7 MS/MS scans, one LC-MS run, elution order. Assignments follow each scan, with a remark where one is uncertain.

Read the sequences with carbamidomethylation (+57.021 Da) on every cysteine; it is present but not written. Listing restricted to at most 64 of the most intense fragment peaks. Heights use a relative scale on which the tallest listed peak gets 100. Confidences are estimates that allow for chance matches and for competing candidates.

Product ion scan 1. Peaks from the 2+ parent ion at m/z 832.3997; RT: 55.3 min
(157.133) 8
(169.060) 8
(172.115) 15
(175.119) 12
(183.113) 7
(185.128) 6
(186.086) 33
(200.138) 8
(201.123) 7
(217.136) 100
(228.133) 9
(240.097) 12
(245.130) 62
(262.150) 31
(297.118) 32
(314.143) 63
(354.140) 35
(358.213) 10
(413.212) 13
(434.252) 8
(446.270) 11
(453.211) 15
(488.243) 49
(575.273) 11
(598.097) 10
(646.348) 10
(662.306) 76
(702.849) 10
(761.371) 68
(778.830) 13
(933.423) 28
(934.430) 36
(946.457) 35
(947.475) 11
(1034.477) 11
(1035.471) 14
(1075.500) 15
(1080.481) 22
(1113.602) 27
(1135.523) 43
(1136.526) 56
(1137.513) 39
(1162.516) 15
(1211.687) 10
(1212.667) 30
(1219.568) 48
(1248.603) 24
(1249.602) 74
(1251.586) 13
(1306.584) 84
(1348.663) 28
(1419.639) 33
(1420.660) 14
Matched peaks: no assignments
Possible peptides: no reliable match

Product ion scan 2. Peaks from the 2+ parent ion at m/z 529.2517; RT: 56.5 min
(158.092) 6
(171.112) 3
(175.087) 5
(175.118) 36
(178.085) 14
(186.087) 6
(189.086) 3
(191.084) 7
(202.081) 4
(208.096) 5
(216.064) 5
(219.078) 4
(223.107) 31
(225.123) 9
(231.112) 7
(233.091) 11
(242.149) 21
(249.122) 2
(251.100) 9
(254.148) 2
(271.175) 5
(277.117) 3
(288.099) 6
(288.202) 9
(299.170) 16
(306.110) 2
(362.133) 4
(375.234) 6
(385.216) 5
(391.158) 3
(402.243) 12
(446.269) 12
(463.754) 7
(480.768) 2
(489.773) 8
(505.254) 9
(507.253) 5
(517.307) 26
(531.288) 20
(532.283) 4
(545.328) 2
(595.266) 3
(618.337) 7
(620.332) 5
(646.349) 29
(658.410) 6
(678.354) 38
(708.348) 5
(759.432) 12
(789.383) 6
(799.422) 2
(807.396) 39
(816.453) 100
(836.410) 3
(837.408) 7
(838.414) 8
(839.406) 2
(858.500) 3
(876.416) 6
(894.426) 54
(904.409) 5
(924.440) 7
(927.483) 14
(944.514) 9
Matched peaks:
* 175.118 = y1
* 288.202 = y2
* 402.243 = y3
* 531.288 = y4
* 678.354 = y5
* 807.396 = y6
* 894.426 = y7
* 251.100 = b2
* 158.092 = y1-NH3
* 271.175 = y2-NH3
* 385.216 = y3-NH3
* 789.383 = y6-H2O
* 876.416 = y7-H2O
* 233.091 = b2-H2O
* 362.133 = b3-H2O
* 223.107 = a2
* 249.122 = internal-EF-CO
* 277.117 = internal-EF
* 391.158 = internal-FEN
Possible peptides:
1. YSEFENLR 99%
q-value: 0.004

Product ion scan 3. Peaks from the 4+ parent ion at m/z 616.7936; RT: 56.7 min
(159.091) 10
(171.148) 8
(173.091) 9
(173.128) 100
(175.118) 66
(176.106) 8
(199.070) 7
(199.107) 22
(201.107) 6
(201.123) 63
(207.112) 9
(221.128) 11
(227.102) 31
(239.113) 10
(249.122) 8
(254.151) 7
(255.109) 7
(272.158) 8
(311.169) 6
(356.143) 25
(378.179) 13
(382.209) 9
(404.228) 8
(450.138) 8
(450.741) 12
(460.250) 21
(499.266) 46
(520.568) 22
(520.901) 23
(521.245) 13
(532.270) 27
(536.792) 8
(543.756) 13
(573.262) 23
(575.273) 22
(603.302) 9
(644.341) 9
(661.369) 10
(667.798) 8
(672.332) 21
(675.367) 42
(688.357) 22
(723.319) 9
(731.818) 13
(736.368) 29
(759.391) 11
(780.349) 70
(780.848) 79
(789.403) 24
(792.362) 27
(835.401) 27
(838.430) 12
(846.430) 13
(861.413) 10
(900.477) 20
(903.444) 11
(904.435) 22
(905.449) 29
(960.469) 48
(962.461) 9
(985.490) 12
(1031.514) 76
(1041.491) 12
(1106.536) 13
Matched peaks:
* 175.118 = y1
* 532.270 = y4
* 789.403 = y6
* 904.435 = y7
* 1041.491 = y8
* 521.245 = y8++
* 731.818 = y11++
* 780.349 = y12++
* 520.568 = y12+++
* 404.228 = b3
* 792.362 = b7
* 905.449 = b8
* 780.848 = b13++
* 520.901 = b13+++
* 723.319 = y11-NH3++
* 985.490 = b9-NH3
* 356.143 = internal-PEE
Possible peptides:
1. FKQMEAGLPEEYHDEKELDR 90%
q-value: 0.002

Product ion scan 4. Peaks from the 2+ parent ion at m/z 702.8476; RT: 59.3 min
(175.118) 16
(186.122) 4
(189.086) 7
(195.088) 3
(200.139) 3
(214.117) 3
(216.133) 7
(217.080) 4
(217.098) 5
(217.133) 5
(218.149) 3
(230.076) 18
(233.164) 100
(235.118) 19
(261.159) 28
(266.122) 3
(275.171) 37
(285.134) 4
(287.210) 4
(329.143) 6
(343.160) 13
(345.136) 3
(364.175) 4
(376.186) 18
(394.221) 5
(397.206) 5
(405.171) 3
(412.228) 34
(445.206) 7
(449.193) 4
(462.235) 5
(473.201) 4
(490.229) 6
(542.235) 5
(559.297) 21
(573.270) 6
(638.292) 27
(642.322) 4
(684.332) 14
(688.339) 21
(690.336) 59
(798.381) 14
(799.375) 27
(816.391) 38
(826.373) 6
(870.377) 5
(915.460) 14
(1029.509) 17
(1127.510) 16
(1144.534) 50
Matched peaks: no assignments
Possible peptides: no peptide assigned

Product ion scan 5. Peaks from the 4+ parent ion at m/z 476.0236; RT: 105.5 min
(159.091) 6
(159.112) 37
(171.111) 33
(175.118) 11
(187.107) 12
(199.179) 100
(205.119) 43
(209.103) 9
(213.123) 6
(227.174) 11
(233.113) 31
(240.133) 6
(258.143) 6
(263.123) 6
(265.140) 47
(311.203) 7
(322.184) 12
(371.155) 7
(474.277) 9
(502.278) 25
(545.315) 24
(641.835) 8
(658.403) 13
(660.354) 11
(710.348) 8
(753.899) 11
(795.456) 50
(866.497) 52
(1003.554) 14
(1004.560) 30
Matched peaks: no assignments
Possible peptides: unknown

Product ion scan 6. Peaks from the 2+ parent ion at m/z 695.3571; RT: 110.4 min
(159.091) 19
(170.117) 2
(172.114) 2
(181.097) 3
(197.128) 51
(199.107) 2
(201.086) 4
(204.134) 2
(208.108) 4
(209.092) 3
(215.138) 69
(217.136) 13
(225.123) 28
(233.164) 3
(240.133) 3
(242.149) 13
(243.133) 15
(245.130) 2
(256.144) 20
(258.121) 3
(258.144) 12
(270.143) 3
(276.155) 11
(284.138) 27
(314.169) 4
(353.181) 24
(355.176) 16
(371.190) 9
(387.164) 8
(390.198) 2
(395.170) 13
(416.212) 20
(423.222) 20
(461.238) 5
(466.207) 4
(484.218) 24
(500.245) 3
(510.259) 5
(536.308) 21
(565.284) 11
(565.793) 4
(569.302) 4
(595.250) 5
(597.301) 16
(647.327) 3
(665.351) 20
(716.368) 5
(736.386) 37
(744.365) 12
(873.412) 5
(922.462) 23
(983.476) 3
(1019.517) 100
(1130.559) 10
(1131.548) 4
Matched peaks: no assignments
Possible peptides: no confident match

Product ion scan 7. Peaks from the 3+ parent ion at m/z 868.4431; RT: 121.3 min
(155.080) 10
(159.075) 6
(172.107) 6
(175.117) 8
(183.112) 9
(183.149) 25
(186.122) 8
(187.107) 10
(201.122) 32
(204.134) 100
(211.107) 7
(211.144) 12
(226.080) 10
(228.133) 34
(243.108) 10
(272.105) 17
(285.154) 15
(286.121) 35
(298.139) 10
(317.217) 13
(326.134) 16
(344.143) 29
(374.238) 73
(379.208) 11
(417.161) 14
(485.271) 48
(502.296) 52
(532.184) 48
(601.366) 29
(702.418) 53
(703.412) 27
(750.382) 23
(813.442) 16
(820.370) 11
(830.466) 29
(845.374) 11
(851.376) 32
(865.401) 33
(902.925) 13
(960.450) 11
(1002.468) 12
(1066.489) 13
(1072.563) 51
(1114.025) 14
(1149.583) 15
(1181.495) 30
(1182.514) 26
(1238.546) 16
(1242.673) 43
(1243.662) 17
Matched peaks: no assignments
Possible peptides: no peptide assigned

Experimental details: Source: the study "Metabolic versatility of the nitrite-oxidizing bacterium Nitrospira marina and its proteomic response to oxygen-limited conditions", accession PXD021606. The sample was prepared from Nitrospira marina Nb-295. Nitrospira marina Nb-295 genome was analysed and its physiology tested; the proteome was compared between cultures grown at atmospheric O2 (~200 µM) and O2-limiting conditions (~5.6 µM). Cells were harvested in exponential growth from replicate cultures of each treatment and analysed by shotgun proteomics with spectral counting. Sample details: strain: Nb-295; material: cells. Proteins were subjected to digestion with trypsin. Instrument used: Q Exactive.